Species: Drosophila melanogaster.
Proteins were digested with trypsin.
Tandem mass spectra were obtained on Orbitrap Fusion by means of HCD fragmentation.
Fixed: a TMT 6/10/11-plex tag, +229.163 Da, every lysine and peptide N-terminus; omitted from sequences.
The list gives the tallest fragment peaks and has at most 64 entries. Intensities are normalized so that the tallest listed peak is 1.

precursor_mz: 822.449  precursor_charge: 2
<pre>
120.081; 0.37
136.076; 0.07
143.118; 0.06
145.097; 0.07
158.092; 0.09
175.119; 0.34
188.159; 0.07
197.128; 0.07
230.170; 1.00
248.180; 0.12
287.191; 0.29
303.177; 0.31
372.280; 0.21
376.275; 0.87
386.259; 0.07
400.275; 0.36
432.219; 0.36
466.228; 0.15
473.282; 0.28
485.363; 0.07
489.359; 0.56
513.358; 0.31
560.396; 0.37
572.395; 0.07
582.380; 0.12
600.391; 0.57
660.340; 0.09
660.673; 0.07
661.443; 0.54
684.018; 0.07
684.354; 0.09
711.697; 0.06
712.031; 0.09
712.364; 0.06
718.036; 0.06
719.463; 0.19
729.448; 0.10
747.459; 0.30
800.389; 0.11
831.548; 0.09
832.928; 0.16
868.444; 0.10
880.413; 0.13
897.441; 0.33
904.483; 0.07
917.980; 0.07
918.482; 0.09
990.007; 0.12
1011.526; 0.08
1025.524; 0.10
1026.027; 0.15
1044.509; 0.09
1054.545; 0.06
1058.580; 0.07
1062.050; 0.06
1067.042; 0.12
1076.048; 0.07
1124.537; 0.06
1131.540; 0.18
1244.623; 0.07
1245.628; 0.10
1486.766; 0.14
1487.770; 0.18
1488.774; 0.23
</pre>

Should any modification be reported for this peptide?
No, none.

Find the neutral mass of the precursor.
Using (m/z − 1.00728) × 2, the mass is 1642.883 Da.

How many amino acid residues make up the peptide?
It has 13 residues.

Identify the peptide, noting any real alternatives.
{"GLLSFPPGVDEQR": "99%"}

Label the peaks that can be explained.
175.119 -> y1; 303.177 -> y2; 432.219 -> y3; 800.389 -> y7; 897.441 -> y8; 1044.509 -> y9; 1131.540 -> y10; 1244.623 -> y11; 287.191 -> b1; 400.275 -> b2; 513.358 -> b3; 600.391 -> b4; 747.459 -> b5; 158.092 -> y1-NH3; 880.413 -> y8-NH3; 582.380 -> b4-H2O; 729.448 -> b5-H2O; 372.280 -> a2; 485.363 -> a3; 572.395 -> a4; 719.463 -> a5; 466.228 -> int PPGVD; 120.081 -> immonium F; 230.170 -> tag ion; 1245.628 -> y11 isotope

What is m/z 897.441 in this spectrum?
The m/z 897.441 peak is y8, meaning the last 8 residues (PPGVDEQR), charge 1+.